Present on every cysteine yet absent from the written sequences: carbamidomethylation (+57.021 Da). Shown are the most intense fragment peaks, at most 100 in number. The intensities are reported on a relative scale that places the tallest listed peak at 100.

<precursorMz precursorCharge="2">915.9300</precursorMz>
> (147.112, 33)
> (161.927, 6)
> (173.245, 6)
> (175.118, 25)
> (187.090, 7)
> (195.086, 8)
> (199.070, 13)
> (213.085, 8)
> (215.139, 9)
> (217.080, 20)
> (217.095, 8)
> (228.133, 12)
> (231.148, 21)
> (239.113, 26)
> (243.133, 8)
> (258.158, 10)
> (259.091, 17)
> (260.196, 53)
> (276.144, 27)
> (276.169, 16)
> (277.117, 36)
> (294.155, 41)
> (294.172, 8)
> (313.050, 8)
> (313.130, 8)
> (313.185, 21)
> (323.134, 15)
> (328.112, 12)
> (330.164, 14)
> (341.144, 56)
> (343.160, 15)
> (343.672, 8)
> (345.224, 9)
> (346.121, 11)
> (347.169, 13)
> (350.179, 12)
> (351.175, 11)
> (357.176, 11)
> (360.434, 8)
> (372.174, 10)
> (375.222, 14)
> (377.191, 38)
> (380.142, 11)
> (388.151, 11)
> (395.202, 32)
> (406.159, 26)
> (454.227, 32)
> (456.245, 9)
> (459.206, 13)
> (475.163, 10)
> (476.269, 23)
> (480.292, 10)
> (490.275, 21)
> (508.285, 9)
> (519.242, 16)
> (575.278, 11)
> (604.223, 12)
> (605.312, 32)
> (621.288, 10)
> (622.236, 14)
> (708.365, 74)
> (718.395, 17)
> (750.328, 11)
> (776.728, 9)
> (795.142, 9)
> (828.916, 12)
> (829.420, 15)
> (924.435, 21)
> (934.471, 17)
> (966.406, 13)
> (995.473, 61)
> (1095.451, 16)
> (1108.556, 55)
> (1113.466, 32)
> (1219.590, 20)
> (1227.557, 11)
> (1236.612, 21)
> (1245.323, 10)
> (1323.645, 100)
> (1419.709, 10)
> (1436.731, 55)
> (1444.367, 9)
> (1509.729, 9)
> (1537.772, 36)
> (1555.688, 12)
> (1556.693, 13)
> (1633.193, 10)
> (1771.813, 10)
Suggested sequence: KFSEEEFSEIETDLK
Probability: 99%
PTMs: none; Bond coverage: 10 of 14; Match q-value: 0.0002; Order not fixed by the main ion series: K1-F2, S3-E5, S8-E9
Peak annotations:
| m/z | ion |
|---|---|
| 147.112 | y1 |
| 258.158 | b2-H2O |
| 260.196 | y2 |
| 276.169 | b2 |
| 375.222 | y3 |
| 476.269 | y4 |
| 605.312 | y5 |
| 621.288 | b5 |
| 718.395 | y6 |
| 750.328 | b6 |
| 829.420 | y7-H2O |
| 934.471 | y8 |
| 1095.451 | b9-H2O |
| 1113.466 | b9 |
| 1555.688 | y13 |
| 1556.693 | y13 13C |
Probably co-isolated: GVHTLSQLATDAYEVAR [z=2] - y1 175.118, b3 294.155, y3 345.224, b4 395.202, b5 508.285, y6 708.365, y8 924.435, y9 995.473, y10 1108.556, y11 1236.612, y12 1323.645, y13 1436.731, y14 1537.772

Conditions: Taxon: Flavobacterium johnsoniae UW101. Peptides were produced with trypsin as the protease. Spectra from Orbitrap Fusion Lumos.